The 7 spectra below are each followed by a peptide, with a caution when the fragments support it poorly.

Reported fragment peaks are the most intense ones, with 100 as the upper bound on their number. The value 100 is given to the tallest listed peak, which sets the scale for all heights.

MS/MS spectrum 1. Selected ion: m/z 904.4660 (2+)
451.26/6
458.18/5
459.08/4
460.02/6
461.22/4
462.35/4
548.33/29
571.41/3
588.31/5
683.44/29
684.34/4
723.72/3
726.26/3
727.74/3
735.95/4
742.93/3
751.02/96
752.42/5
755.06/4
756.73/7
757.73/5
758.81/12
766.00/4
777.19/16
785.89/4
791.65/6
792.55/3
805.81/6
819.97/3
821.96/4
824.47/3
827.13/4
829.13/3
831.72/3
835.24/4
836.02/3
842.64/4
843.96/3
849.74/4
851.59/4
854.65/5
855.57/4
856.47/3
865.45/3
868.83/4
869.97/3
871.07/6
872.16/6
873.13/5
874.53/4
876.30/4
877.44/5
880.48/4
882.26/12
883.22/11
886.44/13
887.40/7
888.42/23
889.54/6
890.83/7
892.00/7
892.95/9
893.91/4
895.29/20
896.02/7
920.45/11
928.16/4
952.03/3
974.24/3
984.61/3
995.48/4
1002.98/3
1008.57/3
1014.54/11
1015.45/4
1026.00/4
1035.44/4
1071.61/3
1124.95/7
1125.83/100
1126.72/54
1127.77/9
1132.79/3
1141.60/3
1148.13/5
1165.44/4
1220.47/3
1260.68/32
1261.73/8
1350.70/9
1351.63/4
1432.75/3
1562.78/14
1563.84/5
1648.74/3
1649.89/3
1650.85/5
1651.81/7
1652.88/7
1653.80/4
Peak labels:
y4+: 458.18
y5+: 571.41
y8+: 888.42
y12+: 1260.68
y14+: 1432.75
b3+: 548.33
b7+: 920.45
b11+: 1350.70
b13+: 1562.78
b4-NH3+: 588.31
precursor-H2O++: 895.29
y8+ isotope: 889.54
y12+ isotope: 1261.73
b11+ isotope: 1351.63
b13+ isotope: 1563.84
Putative IDs:
1. [+304.2071]-AGN[+0.9840]GTVDMSVLPDAR: 0.98
Chemical formula: C69[13C]7H127N19[15N]2O27S

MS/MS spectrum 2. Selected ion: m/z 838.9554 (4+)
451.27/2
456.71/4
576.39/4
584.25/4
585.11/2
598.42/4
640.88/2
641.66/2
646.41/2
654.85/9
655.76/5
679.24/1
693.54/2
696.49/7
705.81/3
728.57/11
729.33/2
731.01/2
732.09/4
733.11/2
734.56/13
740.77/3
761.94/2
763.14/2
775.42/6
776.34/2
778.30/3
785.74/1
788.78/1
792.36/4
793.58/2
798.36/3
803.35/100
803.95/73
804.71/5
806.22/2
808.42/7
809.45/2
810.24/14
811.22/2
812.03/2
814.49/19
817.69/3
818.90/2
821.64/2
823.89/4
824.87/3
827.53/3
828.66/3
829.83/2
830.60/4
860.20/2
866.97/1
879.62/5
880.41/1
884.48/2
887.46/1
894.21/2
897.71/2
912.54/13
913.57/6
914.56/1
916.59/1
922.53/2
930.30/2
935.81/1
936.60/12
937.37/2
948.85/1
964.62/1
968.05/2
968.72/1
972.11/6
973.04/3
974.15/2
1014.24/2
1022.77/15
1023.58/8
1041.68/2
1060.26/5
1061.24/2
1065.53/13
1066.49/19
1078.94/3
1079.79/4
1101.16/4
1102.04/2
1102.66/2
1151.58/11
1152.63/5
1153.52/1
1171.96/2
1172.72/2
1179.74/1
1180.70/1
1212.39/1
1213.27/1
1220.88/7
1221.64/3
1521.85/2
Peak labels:
y7+: 1151.58
y7++: 576.39
y10++: 879.62
y11++: 936.60
y12++: 972.11
y13++: 1022.77
y16++: 1220.88
y16+++: 814.49
b4+: 775.42
b5+: 912.54
b5++: 456.71
b7++: 598.42
b8++: 654.85
b14++: 1101.16
b14+++: 734.56
b14-H2O+++: 728.57
b4+ isotope: 776.34
b5+ isotope: 913.57
y7+ isotope: 1152.63
Putative IDs:
1. [+304.2071]-EVLEHPWITANSSK[+304.2071]PSNC[+57.0215]QNK[+304.2071] isolated at M+1: 0.95
Chemical formula: C128[13C]21H238N34[15N]6O44S

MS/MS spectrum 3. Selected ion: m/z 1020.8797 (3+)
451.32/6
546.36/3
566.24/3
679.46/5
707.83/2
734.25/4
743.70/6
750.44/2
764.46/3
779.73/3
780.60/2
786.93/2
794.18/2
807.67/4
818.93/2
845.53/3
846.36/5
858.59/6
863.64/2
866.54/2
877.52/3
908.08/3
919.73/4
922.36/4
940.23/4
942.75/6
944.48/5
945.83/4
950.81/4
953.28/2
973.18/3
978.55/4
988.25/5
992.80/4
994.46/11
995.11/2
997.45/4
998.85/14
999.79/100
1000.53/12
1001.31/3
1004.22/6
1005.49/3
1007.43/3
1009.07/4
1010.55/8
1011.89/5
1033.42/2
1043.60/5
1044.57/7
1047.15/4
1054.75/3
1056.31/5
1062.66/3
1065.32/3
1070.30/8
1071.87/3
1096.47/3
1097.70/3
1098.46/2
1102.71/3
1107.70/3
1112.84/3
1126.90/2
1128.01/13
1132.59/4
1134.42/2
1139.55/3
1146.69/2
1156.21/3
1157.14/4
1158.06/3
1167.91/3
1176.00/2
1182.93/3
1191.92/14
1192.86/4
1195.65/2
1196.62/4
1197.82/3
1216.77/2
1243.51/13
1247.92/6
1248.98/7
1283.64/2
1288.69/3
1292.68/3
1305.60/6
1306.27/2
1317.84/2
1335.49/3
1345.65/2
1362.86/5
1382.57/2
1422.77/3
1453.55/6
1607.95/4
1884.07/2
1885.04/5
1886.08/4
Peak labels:
y1+: 451.32
y2+: 566.24
y3+: 679.46
y4+: 750.44
y9+: 1345.65
b9++: 858.59
b13++: 1128.01
b14++: 1156.21
b15++: 1191.92
Putative IDs:
1. [+304.2071]-YK[+304.2071]PMMIITEYMEN[+0.9840]GALDK[+304.2071]: 0.98
Chemical formula: C119[13C]21H225N23[15N]6O39S3

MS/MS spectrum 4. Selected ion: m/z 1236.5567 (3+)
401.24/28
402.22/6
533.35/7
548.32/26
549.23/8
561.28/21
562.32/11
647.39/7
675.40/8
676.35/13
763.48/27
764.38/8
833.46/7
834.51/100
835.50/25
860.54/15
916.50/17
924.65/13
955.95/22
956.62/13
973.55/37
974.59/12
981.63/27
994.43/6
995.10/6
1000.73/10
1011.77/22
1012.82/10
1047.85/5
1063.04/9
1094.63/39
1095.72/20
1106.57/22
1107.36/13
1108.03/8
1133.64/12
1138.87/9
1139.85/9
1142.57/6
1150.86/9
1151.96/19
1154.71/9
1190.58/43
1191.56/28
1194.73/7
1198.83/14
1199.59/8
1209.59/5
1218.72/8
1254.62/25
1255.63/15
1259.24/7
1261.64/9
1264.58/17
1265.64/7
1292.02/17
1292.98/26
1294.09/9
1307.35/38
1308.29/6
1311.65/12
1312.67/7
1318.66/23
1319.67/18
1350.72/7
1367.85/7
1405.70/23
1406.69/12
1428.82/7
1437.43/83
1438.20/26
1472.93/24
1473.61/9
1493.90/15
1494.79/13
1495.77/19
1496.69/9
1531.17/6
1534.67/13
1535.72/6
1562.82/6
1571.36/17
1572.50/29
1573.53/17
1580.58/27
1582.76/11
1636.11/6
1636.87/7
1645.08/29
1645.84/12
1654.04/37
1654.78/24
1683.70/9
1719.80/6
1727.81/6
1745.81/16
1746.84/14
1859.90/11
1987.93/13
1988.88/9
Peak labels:
y3+: 401.24
y4+: 548.32
y5+: 647.39
y8+: 916.50
y9+: 973.55
y10+: 1133.64
y11+: 1190.58
y12+: 1261.64
y13+: 1318.66
y14+: 1405.70
y15+: 1534.67
y17+: 1719.80
y17++: 860.54
y18++: 924.65
y19++: 981.63
y20++: 1063.04
y21++: 1106.57
y23++: 1198.83
y25++: 1307.35
y27++: 1437.43
y28++: 1472.93
b2+: 533.35
b4+: 763.48
b5+: 834.51
b7+: 1094.63
b8+: 1254.62
b9+: 1311.65
b11+: 1495.77
b12+: 1582.76
b13+: 1745.81
b14+: 1859.90
b15+: 1987.93
b21++: 1259.24
b23++: 1367.85
b28++: 1580.58
b29++: 1654.04
b13-H2O+: 1727.81
b18-H2O++: 1142.57
b28-H2O++: 1571.36
y31++ or b29-H2O++: 1645.08
y3+ isotope: 402.22
y4+ isotope: 549.23
b4+ isotope: 764.38
b5+ isotope: 835.50
y9+ isotope: 974.59
b7+ isotope: 1095.72
y11+ isotope: 1191.56
b8+ isotope: 1255.63
b9+ isotope: 1312.67
y13+ isotope: 1319.67
y14+ isotope: 1406.69
b11+ isotope: 1496.69
y15+ isotope: 1535.72
b13+ isotope: 1746.84
b15+ isotope: 1988.88
Putative IDs:
1. [+304.2071]-LDTEAPYC[+57.0215]GPSSYNQGQESGAGC[+57.0215]GPGDVFPER isolated at M+1: 0.45
2. [+304.2071]-LDTEAPYC[+57.0215]GPSSYNQ[+0.9840]GQESGAGC[+57.0215]GPGDVFPER: 0.20
3. [+304.2071]-LDTEAPYC[+57.0215]GPSSYN[+0.9840]QGQESGAGC[+57.0215]GPGDVFPER: 0.15
4. [+304.2071]-LDTEAPYC[+57.0215]GPSSYNQGQ[+0.9840]ESGAGC[+57.0215]GPGDVFPER: 0.05

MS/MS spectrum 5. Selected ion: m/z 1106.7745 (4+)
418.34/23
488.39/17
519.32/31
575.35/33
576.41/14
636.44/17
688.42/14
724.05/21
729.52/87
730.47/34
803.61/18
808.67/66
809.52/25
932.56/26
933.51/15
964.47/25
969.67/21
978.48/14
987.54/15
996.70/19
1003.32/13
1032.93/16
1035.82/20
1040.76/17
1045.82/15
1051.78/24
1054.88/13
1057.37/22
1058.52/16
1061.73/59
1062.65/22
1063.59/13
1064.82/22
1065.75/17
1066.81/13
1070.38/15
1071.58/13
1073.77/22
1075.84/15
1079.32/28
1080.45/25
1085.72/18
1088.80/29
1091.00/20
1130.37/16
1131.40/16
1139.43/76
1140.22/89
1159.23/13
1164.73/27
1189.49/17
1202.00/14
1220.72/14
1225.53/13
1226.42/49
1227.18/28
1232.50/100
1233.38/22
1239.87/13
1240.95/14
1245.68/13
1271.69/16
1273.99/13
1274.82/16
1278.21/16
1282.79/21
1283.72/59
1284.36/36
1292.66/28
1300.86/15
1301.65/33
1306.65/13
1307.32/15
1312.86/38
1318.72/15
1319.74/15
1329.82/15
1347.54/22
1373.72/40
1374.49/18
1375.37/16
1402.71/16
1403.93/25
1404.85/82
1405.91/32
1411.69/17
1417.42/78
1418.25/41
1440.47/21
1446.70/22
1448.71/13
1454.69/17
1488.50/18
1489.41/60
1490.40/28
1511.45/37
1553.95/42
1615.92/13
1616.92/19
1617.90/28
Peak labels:
y4+: 488.39
y5+: 575.35
y6+: 688.42
y7+: 803.61
y8+: 932.56
y9+: 1061.73
y10+: 1189.49
y11+: 1318.72
y12+: 1446.70
y12++: 724.05
y19++: 1139.43
y22++: 1282.79
b1+: 418.34
b2+: 519.32
b4+: 729.52
b9+: 1271.69
b10+: 1402.71
b12+: 1615.92
b12++ or b5-H2O+: 808.67
y5+ isotope: 576.41
b4+ isotope: 730.47
y8+ isotope: 933.51
y9+ isotope: 1062.65
y11+ isotope: 1319.74
Putative IDs:
1. [+304.2071]-LTPLPEDNSMNVDQDGDPSDRM[+15.9949]EVQEQEEDISSLIR isolated at M+2: 0.55
2. [+304.2071]-LTPLPEDNSMNVDQDGDPSDRM[+15.9949]EVQ[+0.9840]EQEEDISSLIR isolated at M+1: 0.20
3. [+304.2071]-LTPLPEDNSMN[+0.9840]VDQDGDPSDRM[+15.9949]EVQEQEEDISSLIR isolated at M+1: 0.10
4. [+304.2071]-LTPLPEDNSMNVDQ[+0.9840]DGDPSDRM[+15.9949]EVQEQEEDISSLIR isolated at M+1: 0.05
Deamidation and a 13C precursor both add about 1 Da.

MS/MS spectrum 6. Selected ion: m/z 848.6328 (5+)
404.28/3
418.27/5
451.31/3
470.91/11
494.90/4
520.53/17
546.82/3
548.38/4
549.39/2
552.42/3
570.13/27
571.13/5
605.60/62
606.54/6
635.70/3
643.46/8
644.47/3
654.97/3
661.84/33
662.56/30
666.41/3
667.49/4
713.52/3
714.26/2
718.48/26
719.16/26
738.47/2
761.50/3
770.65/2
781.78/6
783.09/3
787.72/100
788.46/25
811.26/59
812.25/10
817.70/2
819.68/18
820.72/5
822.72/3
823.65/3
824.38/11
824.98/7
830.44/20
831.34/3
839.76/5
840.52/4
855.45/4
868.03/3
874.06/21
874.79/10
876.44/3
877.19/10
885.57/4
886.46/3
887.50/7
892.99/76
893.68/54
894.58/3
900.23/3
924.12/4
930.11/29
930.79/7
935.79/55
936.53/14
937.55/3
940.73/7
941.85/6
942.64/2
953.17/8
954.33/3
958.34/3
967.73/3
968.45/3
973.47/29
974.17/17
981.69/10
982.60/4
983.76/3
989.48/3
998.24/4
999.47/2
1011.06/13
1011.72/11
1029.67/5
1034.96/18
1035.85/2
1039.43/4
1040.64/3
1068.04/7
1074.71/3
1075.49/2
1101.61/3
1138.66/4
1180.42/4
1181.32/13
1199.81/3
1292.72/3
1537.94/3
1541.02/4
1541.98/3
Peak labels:
y15++: 819.68
y18++: 953.17
y19++: 981.69
y21++: 1074.71
y23+++: 787.72
y24+++: 830.44
y25+++: 874.06
y26+++: 892.99
y27+++: 935.79
y28+++: 973.47
y29+++: 1011.06
b1+: 418.27
b3+: 643.46
b6++: 470.91
b7++: 520.53
b8+: 1138.66
b8++: 570.13
b9++: 605.60
b10++: 661.84
b11++: 718.48
b13++: 811.26
b3+ isotope: 644.47
Putative IDs:
1. [+304.2071]-LPQPEAVVALLQGMQPDGEGPVAPGGWHN[+0.9840]GPHAPWAPR: 0.90
Chemical formula: C186[13C]7H289N51[15N]2O53S

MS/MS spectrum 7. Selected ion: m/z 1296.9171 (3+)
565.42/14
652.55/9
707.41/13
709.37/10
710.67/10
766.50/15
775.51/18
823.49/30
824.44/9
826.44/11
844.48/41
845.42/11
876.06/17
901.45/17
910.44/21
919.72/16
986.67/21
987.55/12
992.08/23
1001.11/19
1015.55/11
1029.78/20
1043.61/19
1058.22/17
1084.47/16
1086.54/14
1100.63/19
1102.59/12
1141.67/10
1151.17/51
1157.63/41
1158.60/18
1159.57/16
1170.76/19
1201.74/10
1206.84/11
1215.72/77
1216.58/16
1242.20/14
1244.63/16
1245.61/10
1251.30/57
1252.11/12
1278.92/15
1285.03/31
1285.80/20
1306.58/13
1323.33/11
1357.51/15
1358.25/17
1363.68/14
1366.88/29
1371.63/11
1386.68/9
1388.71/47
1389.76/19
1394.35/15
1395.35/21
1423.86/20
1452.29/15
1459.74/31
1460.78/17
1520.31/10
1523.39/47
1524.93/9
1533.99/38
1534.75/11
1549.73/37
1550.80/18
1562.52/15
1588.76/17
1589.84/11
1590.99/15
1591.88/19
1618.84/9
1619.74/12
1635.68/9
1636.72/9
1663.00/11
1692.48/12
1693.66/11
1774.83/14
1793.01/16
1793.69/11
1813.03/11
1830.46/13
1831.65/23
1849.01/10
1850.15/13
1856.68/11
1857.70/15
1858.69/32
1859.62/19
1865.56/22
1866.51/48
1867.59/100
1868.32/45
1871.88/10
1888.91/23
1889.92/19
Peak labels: no assignments
Putative IDs: none found

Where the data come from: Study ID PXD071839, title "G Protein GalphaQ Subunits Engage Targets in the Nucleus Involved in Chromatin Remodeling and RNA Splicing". The sample derives from Homo sapiens. Biotin labeling (500 µM, 1 h), streptavidin pulldown, on-bead trypsin digestion, TMT10plex labeling, high-pH reversed-phase fractionation into 8 fractions; nano-LC C18 on Orbitrap Fusion with multinotch SPS-MS3; Proteome Discoverer 2.4. Recorded for this sample: strain: HEK293A; material: cells; extract: streptavidin pulldown of biotinylated proteins; multiplexed conditions: Galphaq(Q209L)-TurboID, Galphaq(wild type)-TurboID, TurboID-CaaX control. The proteins underwent trypsin digestion. Fragment spectra were generated by CID and measured on Orbitrap Fusion. Fragment masses are of low resolution, good to about 0.5 m/z.